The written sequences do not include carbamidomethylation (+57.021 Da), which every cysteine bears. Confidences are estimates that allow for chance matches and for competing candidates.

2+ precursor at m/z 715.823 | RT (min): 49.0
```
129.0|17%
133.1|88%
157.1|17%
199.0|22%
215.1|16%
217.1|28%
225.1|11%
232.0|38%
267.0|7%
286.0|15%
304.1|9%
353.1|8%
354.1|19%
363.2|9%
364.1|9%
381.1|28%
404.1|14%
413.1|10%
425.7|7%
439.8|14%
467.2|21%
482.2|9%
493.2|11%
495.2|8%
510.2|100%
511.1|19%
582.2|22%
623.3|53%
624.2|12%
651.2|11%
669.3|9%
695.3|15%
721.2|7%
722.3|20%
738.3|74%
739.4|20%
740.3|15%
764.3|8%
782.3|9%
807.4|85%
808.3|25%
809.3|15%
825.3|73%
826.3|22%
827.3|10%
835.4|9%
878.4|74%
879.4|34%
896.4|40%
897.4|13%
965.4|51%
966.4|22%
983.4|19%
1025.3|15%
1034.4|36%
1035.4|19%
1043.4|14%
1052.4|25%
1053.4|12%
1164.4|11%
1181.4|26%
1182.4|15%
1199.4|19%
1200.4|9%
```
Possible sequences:
1. (+43.01)-ISHELDSASSEVN 0.85
Mods: carbamylation on the N-terminus
Elemental formula: C57H91N17O26
Share of listed intensity explained: 72%
Backbone bonds with an ion: 10 of 12
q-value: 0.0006
Labelled peaks: y1 +N = 133.1, y2 +V = 232.0, y8 = 808.3, b1 +(+43.01)-I = 157.1, b3 +SH = 381.1, b4 +E = 510.2, b5 +L = 623.3, b6 +D = 738.3, b7 +S = 825.3, b8 +A = 896.4, b9 +S = 983.4, b11 +SE = 1199.4, y2-17 = 215.1, b3-18 = 363.2, b6-17 = 721.2, b7-18 = 807.4, b8-18 = 878.4, b9-18 = 965.4, b10-18 = 1052.4, b11-18 = 1181.4, a1 = 129.0, a3 = 353.1, a4 = 482.2, b4 isotope = 511.1, b5 isotope = 624.2, b6 isotope = 739.4, y8 isotope = 809.3, b7 isotope = 826.3, b8-18 isotope = 879.4, b8 isotope = 897.4, b9-18 isotope = 966.4, b10-18 isotope = 1053.4, b11-18 isotope = 1182.4, b11 isotope = 1200.4

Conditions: Protease: trypsin. Ions fragmented via HCD. Expect fragment mass errors of up to 0.5 m/z.